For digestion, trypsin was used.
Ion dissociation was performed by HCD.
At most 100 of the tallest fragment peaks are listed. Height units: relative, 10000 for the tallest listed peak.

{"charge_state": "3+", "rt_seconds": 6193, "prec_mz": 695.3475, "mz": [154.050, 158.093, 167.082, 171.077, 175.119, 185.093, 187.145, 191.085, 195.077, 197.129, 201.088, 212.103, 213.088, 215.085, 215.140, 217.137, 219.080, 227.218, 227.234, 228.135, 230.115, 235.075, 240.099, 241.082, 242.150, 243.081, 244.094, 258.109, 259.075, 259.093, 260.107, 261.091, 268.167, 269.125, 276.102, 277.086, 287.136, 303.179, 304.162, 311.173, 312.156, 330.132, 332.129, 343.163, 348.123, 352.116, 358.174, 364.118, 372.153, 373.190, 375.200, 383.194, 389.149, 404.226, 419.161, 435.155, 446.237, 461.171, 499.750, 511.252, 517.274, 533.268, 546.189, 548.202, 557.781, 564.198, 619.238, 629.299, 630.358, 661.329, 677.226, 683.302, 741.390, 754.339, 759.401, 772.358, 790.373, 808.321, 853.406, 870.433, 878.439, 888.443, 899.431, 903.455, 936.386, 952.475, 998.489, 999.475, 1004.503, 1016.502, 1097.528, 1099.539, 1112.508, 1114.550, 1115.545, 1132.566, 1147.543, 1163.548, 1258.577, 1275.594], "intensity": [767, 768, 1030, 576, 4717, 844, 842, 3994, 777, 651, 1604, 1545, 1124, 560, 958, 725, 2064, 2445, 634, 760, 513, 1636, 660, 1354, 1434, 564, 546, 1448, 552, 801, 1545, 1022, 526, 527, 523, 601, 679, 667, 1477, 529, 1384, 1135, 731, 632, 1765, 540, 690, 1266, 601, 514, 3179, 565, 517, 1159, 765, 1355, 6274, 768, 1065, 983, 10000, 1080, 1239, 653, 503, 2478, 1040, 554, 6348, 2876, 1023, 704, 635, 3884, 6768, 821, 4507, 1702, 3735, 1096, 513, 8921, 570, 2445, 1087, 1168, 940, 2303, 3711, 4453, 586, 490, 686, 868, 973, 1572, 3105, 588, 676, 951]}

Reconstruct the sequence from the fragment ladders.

Precursor record: m/z 695.3475 | charge 3+ | neutral mass 2083.021 Da.

y series, C-terminal end first, starting from the mass of water plus a proton (19.018):
y1 175.119: +156.101 = R
y2 303.179: +128.060 = Q
y3 404.226: +101.047 = T
y4 533.268: +129.042 = E
y5 661.329: +128.061 = Q
y6 790.373: +129.044 = E
y7 903.455: +113.082 = L/I
y8 1004.503: +101.048 = T
y9 1132.566: +128.063 = Q
From the end of the y ladder to the whole peptide (MH+): 951.46 = a stretch that the mass alone does not identify

b series | from N-terminus | start H+ (1.007):
b2 213.088: +212.081 = possibly D + P
b3 312.156: +99.068 = V
b4 383.194: +71.038 = A
b5 511.252: +128.058 = Q
b7 683.302: +172.050 = possibly D + G
b8 754.339: +71.037 = A
b9 853.406: +99.067 = V
b10 952.475: +99.069 = V

From these steps alone: [gap 212.081]VAQ[gap 172.050]AVVQTLEQETQR. Each L may be isoleucine.

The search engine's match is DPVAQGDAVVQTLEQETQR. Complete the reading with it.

Gap 212.081 -> DP (212.080)
Gap 172.050 -> GD (172.048)
The peptide's calculated mass is 2083.018 Da.

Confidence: 0.99
Assigned peaks:
y1: 175.119
y6: 790.373
b8: 754.339
b9: 853.406
y8: 1004.503
y5: 661.329
y7: 903.455
y9: 1132.566
b3: 312.156
b10: 952.475
y3: 404.226
b2: 213.088
y4: 533.268
b5: 511.252
y9-NH3: 1115.545
y9-H2O: 1114.550
a2: 185.093
y6-H2O: 772.358
b2-H2O: 195.077
y1-NH3: 158.093
b7: 683.302
y2: 303.179
int. GDAV: 343.163
int. AQGD: 372.153
b4: 383.194
int. GDA: 244.094
int. PVA: 268.167
y16-NH3^2: 878.439
y9-H2O^2: 557.781
Likely interfering peptide: SM[+15.9949]EAEMIQMQEELAAAER, charge 3, m/z 694.98; its peaks: b2 235.075, y2 304.162, b3 364.118, y3 375.200, b4 435.155, y4 446.237, y5 517.274, b5 564.198, y6 630.358, y7 759.401, b7 808.321, y8 888.443, b8 936.386, y9 1016.502, y10 1147.543